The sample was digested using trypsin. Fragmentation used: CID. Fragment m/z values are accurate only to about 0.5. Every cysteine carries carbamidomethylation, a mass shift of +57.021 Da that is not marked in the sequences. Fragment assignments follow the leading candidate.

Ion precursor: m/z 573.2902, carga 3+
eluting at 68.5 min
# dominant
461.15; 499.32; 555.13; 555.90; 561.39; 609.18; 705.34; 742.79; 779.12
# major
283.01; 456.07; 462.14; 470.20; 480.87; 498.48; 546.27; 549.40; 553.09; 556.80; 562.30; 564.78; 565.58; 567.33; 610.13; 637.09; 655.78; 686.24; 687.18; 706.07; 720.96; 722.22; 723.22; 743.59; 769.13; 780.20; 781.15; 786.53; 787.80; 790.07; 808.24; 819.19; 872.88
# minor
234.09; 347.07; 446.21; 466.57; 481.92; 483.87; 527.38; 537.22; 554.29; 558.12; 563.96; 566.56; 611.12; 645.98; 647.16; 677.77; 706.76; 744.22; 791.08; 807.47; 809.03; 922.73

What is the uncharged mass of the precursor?
Evaluating 3 × (m/z − 1.00728) gives 1716.849 Da.

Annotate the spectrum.
234.09 [y(2)] | 347.07 [y(3)] | 446.21 [y(4)] | 456.07 [y(8)++] | 461.15 [b(8)-H2O++] | 470.20 [b(8)++] | 499.32 [y(9)++] | 537.22 [b(4)] | 555.13 [b(10)++] | 567.33 [p-H2O+++] | 609.18 [y(5)] | 610.13 [y(5) 13C] | 686.24 [b(12)++] | 722.22 [y(6)] | 723.22 [y(6) 13C] | 742.79 [b(13)++] | 779.12 [y(7)] | 780.20 [y(7) 13C] | 808.24 [b(7)]

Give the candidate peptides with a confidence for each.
{"EM[Oxidation]PYIASMGIYVISK": "good, 90%", "EMPYIASM[Oxidation]GIYVISK": "speculative, 5%"}
Same sequence; the site is what is uncertain.

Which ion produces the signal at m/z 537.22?
The peak at m/z 537.22 is assigned to b(4), which represents the first 4 residues (EMPY), charge 1+.

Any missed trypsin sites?
No missed sites.